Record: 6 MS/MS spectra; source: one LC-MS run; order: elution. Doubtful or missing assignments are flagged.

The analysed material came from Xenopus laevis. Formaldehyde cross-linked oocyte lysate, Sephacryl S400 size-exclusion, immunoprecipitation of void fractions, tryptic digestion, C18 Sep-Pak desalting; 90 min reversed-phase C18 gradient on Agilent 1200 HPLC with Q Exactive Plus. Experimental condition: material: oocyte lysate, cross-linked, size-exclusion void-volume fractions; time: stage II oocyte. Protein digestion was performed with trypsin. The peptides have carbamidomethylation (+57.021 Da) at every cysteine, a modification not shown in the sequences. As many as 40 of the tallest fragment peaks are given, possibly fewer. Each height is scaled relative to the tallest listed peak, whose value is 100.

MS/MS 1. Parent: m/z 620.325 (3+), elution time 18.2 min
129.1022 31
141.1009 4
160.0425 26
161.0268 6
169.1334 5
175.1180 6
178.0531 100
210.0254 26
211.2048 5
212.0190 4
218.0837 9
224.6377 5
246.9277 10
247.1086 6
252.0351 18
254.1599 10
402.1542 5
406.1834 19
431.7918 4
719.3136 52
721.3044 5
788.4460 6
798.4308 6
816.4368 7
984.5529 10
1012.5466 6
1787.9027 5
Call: RPPPPPSSPVKPTDCAR
Est. probability: 90%
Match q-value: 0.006
Source protein: Zygote arrest protein 2.S (zar2.S, C0SPG1)
Order not shown by the fragments: R1-P2, P5-S8, P9-V10, P12-D14, C15-A16
Explained peaks: y1 (175.1180), b4++ (224.6377), b2 (254.1599), y3 (406.1834), y6 (719.3136), b8-H2O (798.4308), b8 (816.4368), a10 (984.5529), b10 (1012.5466)

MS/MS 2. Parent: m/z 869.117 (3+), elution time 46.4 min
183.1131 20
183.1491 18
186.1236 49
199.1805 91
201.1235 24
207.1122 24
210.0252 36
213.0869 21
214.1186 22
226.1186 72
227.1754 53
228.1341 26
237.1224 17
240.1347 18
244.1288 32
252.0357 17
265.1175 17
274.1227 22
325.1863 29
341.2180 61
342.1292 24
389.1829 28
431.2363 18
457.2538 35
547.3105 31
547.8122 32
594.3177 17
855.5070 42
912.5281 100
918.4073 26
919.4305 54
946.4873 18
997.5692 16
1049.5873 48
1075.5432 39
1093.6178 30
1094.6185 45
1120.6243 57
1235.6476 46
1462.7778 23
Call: unidentified

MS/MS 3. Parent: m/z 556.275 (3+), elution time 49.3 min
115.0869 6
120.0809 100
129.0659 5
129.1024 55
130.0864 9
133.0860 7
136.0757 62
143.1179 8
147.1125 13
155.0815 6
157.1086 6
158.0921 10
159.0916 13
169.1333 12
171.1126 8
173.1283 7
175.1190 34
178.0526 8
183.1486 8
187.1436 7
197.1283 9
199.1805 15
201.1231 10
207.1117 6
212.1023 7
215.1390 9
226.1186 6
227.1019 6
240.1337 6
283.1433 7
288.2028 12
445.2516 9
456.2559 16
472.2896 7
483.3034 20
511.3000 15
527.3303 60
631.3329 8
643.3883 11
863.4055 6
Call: KFDLYHMEWELR
Est. probability: 55%
Alternative assignments: something else (confidence 45%)
Explained peaks: F immonium (120.0809), Y immonium (136.0757), y1-H2O (157.1086), y1-NH3 (158.0921), W immonium (159.0916), y1 (175.1190), y2 (288.2028), y6 (863.4055)

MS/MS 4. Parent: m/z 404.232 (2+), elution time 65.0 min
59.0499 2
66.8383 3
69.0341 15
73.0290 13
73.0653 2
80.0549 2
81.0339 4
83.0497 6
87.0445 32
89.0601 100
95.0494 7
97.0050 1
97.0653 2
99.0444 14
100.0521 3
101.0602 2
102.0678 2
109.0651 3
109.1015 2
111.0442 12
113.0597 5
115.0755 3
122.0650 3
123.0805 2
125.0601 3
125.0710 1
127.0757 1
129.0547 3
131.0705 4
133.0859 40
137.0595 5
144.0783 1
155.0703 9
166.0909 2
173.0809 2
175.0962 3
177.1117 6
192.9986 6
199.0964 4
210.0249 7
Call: unidentified

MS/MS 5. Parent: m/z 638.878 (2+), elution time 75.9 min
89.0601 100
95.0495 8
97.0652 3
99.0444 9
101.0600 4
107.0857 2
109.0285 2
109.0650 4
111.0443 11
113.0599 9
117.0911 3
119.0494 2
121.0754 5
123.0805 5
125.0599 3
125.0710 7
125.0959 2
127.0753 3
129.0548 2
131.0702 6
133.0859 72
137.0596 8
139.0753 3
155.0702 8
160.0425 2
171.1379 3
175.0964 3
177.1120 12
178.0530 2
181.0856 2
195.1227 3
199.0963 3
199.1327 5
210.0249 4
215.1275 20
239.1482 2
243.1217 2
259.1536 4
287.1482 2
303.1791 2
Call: unknown

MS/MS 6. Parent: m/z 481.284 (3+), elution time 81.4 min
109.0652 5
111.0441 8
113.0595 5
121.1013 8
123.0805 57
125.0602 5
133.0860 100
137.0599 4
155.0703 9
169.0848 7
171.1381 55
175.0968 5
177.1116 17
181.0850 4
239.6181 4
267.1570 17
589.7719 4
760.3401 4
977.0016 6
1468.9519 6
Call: unidentified